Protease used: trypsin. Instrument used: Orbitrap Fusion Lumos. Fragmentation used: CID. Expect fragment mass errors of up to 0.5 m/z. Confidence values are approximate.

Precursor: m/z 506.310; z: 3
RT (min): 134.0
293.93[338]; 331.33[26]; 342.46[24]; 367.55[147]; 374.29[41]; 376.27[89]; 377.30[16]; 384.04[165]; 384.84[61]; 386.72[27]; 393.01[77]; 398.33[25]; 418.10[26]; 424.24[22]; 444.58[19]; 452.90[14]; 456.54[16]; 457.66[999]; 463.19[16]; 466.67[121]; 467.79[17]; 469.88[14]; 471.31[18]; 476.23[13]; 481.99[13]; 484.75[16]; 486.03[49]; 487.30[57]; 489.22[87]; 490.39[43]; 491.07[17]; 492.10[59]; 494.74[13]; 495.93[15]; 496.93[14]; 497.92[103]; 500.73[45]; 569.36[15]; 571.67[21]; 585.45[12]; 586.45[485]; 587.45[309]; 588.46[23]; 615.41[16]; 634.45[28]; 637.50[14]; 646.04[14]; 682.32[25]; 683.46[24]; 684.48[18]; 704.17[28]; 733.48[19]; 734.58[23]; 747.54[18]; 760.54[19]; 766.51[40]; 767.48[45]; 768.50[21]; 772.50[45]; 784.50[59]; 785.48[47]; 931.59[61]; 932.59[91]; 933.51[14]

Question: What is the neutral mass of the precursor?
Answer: Result 1515.908 Da; calc: (m/z − 1.00728) × 3.

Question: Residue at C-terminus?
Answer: The residue is lysine (K).

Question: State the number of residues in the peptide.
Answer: It has 9 residues.

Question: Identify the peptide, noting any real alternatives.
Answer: (tmt)-EPQVTFPIK(tmt)
Assignment confidence: 0.99

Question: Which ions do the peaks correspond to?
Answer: 376.27 y1+; 489.22 y2+; 586.45 y3+; 293.93 y3++; 367.55 y4++; 784.50 b5+; 931.59 b6+; 466.67 b6++; 766.51 b5-H2O+; 767.48 b5-NH3+; 384.04 b5-H2O++; 331.33 a1+; 377.30 y1+ 13C; 768.50 b5-NH3+ 13C